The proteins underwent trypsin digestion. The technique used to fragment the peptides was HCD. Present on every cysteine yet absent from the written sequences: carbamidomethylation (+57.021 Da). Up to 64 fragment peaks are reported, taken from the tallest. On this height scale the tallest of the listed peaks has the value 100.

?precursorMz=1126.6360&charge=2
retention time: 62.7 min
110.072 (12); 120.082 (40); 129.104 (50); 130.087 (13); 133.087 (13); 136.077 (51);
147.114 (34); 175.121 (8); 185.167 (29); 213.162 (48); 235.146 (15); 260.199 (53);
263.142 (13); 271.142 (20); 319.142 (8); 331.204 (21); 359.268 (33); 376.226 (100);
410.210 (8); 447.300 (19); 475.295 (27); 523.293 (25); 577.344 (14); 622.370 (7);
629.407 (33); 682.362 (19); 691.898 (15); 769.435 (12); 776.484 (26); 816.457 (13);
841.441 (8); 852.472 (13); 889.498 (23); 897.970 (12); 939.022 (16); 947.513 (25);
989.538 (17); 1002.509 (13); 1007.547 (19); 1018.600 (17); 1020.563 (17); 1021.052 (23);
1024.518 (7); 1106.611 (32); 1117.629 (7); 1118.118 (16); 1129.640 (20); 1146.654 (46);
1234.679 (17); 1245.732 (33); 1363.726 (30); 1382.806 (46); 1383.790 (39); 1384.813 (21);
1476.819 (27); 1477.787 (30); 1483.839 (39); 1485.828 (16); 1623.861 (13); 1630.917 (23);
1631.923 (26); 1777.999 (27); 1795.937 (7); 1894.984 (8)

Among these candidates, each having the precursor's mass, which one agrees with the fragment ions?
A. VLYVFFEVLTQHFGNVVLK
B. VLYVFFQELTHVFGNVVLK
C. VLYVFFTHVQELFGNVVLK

It is C, VLYVFFTHVQELFGNVVLK. b and y ions matched to peaks: 17 for A, 17 for B and 27 for C.

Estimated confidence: 99%
Ion assignments:
110.072: immonium H
120.082: immonium F
129.104: y1-H2O
130.087: y1-NH3
136.077: immonium Y
147.114: y1
185.167: a2
213.162: b2
235.146: int YV-CO
260.199: y2
263.142: int YV
271.142: int GNV
319.142: int FGN
359.268: y3
376.226: b3
410.210: int YVF
447.300: a4
475.295: b4
523.293: int LYVF
622.370: b5
629.407: y6
682.362: b11++
691.898: y12++
769.435: b6
776.484: y7
852.472: b7-H2O
889.498: y15++
897.970: b15++
939.022: y16++
947.513: b16++
989.538: b8-H2O
1007.547: b8
1018.600: y9
1020.563: y17++
1106.611: b9
1117.629: parent-H2O++
1118.118: parent-NH3++
1129.640: y10-NH3
1146.654: y10
1234.679: b10
1245.732: y11
1363.726: b11
1382.806: y12
1476.819: b12
1483.839: y13
1623.861: b13
1630.917: y14
1631.923: y14 M+1
1777.999: y15